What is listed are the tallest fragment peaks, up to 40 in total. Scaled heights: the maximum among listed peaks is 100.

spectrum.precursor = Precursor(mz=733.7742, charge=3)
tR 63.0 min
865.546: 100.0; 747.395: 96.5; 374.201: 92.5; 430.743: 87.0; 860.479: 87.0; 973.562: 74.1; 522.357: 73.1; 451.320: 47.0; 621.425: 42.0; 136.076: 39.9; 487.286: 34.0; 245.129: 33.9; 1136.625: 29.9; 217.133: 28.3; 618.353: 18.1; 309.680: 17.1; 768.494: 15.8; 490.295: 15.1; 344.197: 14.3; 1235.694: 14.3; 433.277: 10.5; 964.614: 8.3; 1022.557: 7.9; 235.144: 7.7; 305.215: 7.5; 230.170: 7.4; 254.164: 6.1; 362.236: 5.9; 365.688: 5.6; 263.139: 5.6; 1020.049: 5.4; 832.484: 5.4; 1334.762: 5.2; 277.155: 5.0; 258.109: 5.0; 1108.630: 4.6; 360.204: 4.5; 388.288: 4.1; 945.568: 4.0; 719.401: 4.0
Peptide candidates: {"[+304.2071]-GQQELLYVVPFVAK[+304.2071]": "secure, 99%"}
Modifications: a TMTpro tag on the N-terminus and a TMTpro tag on K14; Formula: C92[13C]14H169N19[15N]4O26; Calculated monoisotopic mass: 2198.2960 Da; Intensity explained: 75%; Bond coverage: 13 of 13; Protein: CCR4-NOT transcription complex subunit 1 (Cnot1, Q6ZQ08); Taxon: Mus musculus; Observed mass: 2198.301 Da
Explained peaks:
865.546: 100.0 (y5); 747.395: 96.5 (b4); 374.201: 92.5 (n/a); 430.743: 87.0 (n/a); 860.479: 87.0 (b5); 973.562: 74.1 (b6); 522.357: 73.1 (y2); 451.320: 47.0 (y1); 621.425: 42.0 (y3); 136.076: 39.9 (Imm-Y); 487.286: 34.0 (n/a); 245.129: 33.9 (internal PF); 1136.625: 29.9 (b7); 217.133: 28.3 (internal PF-CO); 618.353: 18.1 (b3); 309.680: 17.1 (n/a); 768.494: 15.8 (y4); 490.295: 15.1 (b2); 344.197: 14.3 (internal VPF); 1235.694: 14.3 (b8); 433.277: 10.5 (y5++); 964.614: 8.3 (y6); 1022.557: 7.9 (n/a); 235.144: 7.7 (internal YV-CO); 305.215: 7.5 (intact tag); 230.170: 7.4 (n/a); 254.164: 6.1 (n/a); 362.236: 5.9 (b1); 365.688: 5.6 (n/a); 263.139: 5.6 (internal YV); 1020.049: 5.4 (n/a); 832.484: 5.4 (a5); 1334.762: 5.2 (b9); 277.155: 5.0 (internal LY); 258.109: 5.0 (internal QE); 1108.630: 4.6 (a7); 360.204: 4.5 (n/a); 388.288: 4.1 (n/a); 945.568: 4.0 (a6); 719.401: 4.0 (a4)

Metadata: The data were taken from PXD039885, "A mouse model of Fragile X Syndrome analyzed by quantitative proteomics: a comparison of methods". The sample material stems from Mus musculus. Cryopulverized cerebellum lysed by sonication, DTT/CAA, SP3 cleanup and on-bead Trypsin/LysC digestion; TMTpro labeling and high pH reverse phase fractionation; EASY-nLC 1200, 50 cm EASY-Spray column, Orbitrap Eclipse with MS2, SPS-MS3 or RTS-MS3 acquisition. Sample conditions: material: cerebellum; tmt mix: wild type and Fmr1 knockout. Peptides were produced with trypsin as the protease. MS instrument: Orbitrap Eclipse | fragmentation: HCD.